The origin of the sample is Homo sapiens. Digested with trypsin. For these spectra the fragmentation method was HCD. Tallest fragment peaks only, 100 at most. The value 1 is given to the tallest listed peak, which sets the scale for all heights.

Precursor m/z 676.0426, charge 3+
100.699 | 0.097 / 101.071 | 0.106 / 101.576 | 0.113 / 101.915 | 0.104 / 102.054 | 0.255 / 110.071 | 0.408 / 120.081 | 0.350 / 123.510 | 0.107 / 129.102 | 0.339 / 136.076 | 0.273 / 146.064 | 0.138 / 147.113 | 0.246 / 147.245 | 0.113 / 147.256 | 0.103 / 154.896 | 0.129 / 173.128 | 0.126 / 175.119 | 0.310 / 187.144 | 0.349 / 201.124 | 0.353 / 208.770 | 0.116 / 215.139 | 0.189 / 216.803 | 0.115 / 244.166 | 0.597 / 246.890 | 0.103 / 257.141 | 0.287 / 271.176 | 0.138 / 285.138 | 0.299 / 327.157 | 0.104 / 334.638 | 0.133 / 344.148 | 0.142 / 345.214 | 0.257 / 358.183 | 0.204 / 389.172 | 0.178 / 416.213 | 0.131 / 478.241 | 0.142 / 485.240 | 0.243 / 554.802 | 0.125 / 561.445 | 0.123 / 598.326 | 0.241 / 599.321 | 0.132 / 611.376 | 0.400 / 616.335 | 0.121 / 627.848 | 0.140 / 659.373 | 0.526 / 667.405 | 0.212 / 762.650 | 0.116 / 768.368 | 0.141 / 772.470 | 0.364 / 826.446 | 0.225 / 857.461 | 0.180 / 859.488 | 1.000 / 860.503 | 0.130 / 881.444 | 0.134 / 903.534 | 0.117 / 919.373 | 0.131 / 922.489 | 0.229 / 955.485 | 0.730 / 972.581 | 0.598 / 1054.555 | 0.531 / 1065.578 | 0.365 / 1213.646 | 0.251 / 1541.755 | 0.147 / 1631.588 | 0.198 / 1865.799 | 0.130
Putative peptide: [Acetyl]-AKNEILDEVISLSQVTPK
ID confidence: very strong
Could also be: nothing close
PTMs: acetylation on the N-terminus; Molecular formula: C89H152N22O31; Mass error: +3.2 ppm; Backbone bonds with an ion: 11 of 17; Protein match: Dynamin-like GTPase OPA1, mitochondrial (OPA1, O60313); Residues: 597-614; Order taken from the database: A1-E4, L6-D7, S13-V15
Annotation: 147.113: y1, 244.166: y2, 345.214: y3, 659.373: y6, 772.470: y7, 859.488: y8, 972.581: y9, 485.240: b4, 598.326: b5, 826.446: b7, 955.485: b8, 478.241: b8^2, 1054.555: b9, 627.848: b11^2, 129.102: y1-H2O, 344.148: int DEV, 101.071: Q immonium, 102.054: E immonium